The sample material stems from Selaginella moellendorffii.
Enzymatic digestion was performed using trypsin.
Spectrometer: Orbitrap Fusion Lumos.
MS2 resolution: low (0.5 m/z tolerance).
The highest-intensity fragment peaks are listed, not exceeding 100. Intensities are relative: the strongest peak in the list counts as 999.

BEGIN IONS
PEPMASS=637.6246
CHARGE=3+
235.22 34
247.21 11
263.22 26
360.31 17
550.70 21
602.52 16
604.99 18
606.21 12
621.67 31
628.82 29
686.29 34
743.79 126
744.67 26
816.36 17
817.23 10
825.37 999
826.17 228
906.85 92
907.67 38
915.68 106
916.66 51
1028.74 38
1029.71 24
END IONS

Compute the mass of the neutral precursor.
Result 1909.852 Da; calc: (m/z − 1.00728) × 3.

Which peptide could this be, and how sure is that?
VYYDEYNSFKPENSR
Confidence: almost certain
Runners-up: none close

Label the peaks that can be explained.
235.22  a2
263.22  b2
621.67  y10(2+)
686.29  y11(2+)
743.79  y12(2+)
906.85  y14(2+)